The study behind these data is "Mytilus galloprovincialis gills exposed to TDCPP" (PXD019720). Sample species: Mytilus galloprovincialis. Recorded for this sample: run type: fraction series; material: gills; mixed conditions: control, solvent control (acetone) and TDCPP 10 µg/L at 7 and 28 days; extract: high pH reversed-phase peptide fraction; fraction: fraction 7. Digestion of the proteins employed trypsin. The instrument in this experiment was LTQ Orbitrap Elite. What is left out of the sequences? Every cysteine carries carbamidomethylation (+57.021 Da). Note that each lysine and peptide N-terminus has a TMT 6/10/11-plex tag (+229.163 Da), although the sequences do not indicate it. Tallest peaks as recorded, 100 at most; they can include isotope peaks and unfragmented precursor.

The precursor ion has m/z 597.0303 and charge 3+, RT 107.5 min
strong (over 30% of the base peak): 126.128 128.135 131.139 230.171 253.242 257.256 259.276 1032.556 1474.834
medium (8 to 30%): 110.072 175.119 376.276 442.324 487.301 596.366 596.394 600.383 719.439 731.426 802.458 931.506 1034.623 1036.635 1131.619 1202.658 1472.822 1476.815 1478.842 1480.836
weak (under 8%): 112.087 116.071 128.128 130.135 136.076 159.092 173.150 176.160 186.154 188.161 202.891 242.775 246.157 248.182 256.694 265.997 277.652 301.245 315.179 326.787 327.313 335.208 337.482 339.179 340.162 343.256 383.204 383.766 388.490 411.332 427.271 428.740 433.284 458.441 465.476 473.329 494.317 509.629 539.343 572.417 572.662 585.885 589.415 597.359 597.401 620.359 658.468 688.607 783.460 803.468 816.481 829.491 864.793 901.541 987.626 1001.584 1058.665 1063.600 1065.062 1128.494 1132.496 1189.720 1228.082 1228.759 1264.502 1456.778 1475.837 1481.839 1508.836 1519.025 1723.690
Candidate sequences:
- KAVTEAMLIQAR, near certain, 99%
Modified residues: only the fixed ones | Calculated mass: 1788.0697 Da | Precursor error: -0.4 ppm | Observed mass: 1788.069 Da | Residues whose order the peaks leave open: I9-Q10
Peaks accounted for:
mz,ion
175.119,y1 +R
246.157,y2 +A
487.301,y4 +IQ
600.383,y5 +L
731.426,y6 +M
802.458,y7 +A
931.506,y8 +E
1032.556,y9 +T
1131.619,y10 +V
1202.658,y11 +A
658.468,b2 +KA
987.626,b5 +VTE
494.317,b5^2+
1058.665,b6 +A
112.087,imm. R-17
230.171,tag ion
126.128,tag reporter
128.128,tag reporter
128.135,tag reporter
130.135,tag reporter
131.139,tag reporter
803.468,y7 13C